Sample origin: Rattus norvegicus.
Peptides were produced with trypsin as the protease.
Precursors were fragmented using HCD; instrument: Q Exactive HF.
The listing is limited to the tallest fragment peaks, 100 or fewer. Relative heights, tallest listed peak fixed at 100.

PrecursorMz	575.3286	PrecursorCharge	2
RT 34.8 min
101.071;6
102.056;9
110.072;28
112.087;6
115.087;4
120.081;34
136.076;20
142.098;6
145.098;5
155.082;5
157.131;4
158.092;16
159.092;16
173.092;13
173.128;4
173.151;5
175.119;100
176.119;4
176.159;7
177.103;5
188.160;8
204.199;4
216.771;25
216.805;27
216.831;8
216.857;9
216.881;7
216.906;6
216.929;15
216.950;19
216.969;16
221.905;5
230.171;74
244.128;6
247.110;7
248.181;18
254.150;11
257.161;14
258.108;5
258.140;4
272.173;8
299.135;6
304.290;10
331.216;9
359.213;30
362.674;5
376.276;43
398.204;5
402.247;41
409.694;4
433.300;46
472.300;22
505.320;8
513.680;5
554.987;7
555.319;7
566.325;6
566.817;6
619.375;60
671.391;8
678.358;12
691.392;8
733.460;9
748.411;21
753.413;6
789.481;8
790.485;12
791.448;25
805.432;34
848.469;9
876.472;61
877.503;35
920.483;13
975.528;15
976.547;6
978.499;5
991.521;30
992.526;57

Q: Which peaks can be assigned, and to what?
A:
175.119: y1
402.247: y4
678.358: y6
791.448: y7
359.213: b1
472.300: b2
619.375: b3
748.411: b4
805.432: b5
876.472: b6
975.528: b7
158.092: y1-NH3
257.161: y2-NH3
331.216: a1
848.469: a6
566.325: parent-H2O++
566.817: parent-NH3++
258.108: int(EGA)
102.056: imm(E)
112.087: imm(R-NH3)
120.081: imm(F)
230.171: whole tag

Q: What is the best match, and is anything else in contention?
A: [TMT6plex]-ELFEGAVR
Estimated probability: 0.99

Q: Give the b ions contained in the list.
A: b1, b2, b3, b4, b5, b6 and b7.

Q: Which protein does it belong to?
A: GTP-binding protein REM 2 (Rem2, Q9WTY2), residues 269 to 276.

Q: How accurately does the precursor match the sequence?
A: Error +2.9 ppm vs. calculated m/z 575.3269.

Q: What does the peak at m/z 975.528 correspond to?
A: The peak at m/z 975.528 belongs to b7, i.e. the first 7 residues (ELFEGAV), charge 1+.